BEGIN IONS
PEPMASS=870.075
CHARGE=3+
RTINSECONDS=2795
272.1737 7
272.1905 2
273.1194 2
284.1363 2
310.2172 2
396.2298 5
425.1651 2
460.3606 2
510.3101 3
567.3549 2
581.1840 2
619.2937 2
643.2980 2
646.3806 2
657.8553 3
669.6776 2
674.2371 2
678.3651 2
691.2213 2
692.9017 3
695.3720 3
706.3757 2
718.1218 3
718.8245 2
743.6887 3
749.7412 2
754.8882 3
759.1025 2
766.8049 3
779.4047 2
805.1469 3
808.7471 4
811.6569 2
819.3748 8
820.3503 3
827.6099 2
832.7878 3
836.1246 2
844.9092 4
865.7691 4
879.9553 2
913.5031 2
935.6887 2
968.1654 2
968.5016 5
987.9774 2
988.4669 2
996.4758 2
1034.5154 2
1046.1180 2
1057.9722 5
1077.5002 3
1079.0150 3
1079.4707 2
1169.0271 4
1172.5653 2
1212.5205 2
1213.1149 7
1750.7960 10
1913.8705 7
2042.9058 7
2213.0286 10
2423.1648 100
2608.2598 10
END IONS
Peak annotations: 272.17 y2; 619.29 y5; 1079.47 y9; 819.37 y15(2+); 1750.80 y16; 1913.87 y17; 2042.91 y18; 2213.03 y20; 2423.16 y22; 396.23 b4; 695.37 b7; 1169.03 b22(2+); 310.22 int PIV
Proposed sequence: [+57.0215]-GAPIVAEYLGGAVNC[+57.0215]DAHHMTDPR
Confidence: 0.35
Other contenders: none
Neutral mass: 2607.203 Da

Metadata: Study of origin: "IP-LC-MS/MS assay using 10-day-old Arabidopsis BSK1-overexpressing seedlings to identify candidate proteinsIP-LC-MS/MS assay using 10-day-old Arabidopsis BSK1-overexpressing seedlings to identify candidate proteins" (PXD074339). The sample under study is from Arabidopsis thaliana. Sample conditions: material: seedlings; time: 10 days; extract: anti-GFP immunoprecipitation. The proteins had been digested by trypsin. MS/MS on timsTOF Pro, fragmentation by CID.